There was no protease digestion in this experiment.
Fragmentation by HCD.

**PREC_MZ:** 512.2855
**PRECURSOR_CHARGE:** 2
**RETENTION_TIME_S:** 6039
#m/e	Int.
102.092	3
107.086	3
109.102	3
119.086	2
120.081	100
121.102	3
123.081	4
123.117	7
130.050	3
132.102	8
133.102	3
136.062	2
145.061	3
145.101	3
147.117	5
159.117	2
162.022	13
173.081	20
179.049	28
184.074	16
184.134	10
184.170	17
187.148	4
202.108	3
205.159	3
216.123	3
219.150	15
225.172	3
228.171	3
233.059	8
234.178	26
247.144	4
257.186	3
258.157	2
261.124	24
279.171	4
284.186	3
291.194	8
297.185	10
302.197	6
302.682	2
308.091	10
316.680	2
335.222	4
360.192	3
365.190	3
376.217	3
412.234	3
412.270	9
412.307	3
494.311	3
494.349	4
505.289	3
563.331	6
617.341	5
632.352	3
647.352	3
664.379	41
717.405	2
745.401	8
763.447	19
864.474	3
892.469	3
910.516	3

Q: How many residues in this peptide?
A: 8 amino acid residues.

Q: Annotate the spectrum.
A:
y1: 132.102
y2: 279.171
y4: 563.331
y5: 664.379
y6: 763.447
y7: 910.516
b2: 261.124
b3: 360.192
b5: 617.341
b6: 745.401
b7: 892.469
y5-NH3: 647.352
a6: 717.405
a7: 864.474
int(FV-CO): 219.150
int(FV): 247.144
int(TR): 258.157
immonium F: 120.081

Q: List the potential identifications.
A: [+42.0106]-AFVTRQFL (confidence 99%)

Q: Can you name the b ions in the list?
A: b2, b3, b5, b6 and b7.

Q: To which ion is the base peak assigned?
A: The peak at m/z 120.081 is assigned to immonium F, which represents the immonium ion of phenylalanine.